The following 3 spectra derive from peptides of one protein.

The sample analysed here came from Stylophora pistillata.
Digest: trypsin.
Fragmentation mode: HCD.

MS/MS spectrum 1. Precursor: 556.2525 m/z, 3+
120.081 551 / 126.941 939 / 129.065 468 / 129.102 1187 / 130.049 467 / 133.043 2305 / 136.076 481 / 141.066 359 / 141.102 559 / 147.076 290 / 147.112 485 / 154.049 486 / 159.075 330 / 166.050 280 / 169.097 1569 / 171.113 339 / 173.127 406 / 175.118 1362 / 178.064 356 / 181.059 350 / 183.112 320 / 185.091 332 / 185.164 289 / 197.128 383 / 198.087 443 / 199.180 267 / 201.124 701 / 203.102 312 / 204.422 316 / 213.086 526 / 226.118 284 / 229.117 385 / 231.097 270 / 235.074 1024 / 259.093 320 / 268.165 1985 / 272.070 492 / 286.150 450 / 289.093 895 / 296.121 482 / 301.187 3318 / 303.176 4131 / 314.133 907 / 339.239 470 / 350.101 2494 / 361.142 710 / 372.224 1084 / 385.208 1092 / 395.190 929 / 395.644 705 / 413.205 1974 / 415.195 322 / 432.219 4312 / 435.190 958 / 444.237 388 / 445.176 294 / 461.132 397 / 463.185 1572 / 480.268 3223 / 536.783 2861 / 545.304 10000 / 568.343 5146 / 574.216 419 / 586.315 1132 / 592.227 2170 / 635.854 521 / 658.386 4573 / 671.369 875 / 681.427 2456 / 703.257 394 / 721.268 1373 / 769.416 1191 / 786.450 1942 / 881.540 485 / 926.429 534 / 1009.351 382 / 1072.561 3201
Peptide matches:
* SM[Oxidation]DLEEC[Carbamidomethyl]QIIEQR: 99%
Assigned peaks: immonium C(cam) (133.043); y1 (175.118); int. DL-CO (201.124); int. DL (229.117); int. EE-CO (231.097); b2 (235.074); int. EE (259.093); y2-NH3 (286.150); int. C[Carbamidomethyl]Q (289.093); y2 (303.176); b3 (350.101); y3-NH3 (415.195); y3 (432.219); a4 (435.190); b4-H2O (445.176); b4 (463.185); y4 (545.304); b5-H2O (574.216); b5 (592.227); y5 (658.386); b6-H2O (703.257); b6 (721.268); y6-NH3 (769.416); y6 (786.450); b8 (1009.351)

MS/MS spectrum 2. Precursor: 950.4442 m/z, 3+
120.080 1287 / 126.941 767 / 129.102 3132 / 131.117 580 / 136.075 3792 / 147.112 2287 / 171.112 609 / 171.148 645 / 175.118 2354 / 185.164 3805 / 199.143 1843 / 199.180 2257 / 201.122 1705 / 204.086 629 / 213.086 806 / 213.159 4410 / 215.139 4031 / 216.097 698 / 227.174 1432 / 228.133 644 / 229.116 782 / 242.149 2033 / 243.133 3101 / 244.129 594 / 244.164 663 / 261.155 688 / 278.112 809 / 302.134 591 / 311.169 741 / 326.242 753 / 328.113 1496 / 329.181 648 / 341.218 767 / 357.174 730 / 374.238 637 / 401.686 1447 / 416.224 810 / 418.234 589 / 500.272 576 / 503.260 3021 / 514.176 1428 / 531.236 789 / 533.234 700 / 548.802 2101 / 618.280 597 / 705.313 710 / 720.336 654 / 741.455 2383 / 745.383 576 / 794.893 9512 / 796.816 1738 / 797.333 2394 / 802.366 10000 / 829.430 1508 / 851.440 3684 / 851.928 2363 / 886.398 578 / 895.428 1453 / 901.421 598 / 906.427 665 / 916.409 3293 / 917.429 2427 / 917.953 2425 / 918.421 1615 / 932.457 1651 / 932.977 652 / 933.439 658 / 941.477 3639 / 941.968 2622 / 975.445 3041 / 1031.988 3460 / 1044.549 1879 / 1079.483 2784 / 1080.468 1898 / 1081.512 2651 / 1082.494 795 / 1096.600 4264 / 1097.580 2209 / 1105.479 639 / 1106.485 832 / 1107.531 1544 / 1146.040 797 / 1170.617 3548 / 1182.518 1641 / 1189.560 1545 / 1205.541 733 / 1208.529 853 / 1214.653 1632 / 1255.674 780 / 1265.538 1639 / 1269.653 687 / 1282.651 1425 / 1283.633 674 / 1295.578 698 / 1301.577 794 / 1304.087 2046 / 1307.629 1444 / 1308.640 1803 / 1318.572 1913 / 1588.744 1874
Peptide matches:
* LENDSEVLC[Carbamidomethyl]SEYQGEPEEPIIRDK: 99%
Assigned peaks: y1-H2O (129.102); immonium Y (136.075); y1 (147.112); a2 (215.139); b2 (243.133); y2-H2O (244.129); a3 (329.181); b3 (357.174); y3 (418.234); y8++ (500.272); y9++ (548.802); y6 (741.455); y14++ (851.928); y15++ (895.428); y16++ (975.445); y17++ (1031.988); y18++ (1081.512); y9 (1096.600); y19++ (1146.040); y20++ (1189.560); y11 (1282.651); y22-NH3++ (1295.578); y22++ (1304.087)

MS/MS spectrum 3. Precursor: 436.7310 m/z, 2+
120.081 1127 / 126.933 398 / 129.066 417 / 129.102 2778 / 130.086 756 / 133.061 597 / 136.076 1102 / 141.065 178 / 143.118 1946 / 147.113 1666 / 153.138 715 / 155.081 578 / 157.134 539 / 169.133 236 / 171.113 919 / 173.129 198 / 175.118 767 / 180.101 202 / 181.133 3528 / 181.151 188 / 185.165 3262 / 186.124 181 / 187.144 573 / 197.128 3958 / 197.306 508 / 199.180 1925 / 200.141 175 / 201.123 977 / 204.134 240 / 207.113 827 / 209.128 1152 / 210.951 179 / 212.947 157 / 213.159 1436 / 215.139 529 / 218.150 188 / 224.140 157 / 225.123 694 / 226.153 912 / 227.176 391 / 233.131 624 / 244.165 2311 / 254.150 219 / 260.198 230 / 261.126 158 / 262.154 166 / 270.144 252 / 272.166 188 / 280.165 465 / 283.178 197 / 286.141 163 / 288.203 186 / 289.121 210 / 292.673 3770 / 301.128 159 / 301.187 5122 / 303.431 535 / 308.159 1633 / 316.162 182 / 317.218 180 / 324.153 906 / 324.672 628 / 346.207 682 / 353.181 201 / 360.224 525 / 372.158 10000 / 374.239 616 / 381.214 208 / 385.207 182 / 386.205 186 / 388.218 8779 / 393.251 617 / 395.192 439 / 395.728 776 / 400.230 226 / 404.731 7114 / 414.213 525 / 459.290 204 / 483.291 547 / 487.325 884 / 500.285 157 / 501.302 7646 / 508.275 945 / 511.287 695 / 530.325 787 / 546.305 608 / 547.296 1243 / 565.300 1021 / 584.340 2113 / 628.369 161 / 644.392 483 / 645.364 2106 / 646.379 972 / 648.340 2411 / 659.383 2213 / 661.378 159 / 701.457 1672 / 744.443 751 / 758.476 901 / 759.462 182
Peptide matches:
* [Gln->pyro-Glu]-QLM[Oxidation]LSGPK: 99%
Assigned peaks: y1-H2O (129.102); y1-NH3 (130.086); y1 (147.113); a2 (197.128); b2-H2O (207.113); b2 (225.123); y2-H2O (226.153); y2 (244.165); y3-H2O (283.178); y6-CH4SO++ (292.673); y3 (301.187); b3-CH4SO (308.159); y6-NH3++ (316.162); y6++ (324.672); b3 (372.158); y7++ (381.214); y4 (388.218); p-CH4SO++ (404.731); y5-H2O (483.291); y5 (501.302); b5-CH4SO (508.275); b6-CH4SO (565.300); y6-CH4SO (584.340); y6 (648.340)

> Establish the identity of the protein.
Spectrin beta chain, non-erythrocytic 1 (SPTBN1, A0A2B4S1Q1).

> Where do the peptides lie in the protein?
SMDLEECQIIEQR (451-463), LENDSEVLCSEYQGEPEEPIIRDK (590-613), QLMLSGPK (697-704).

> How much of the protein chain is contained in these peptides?
45 of 835 residues (5%).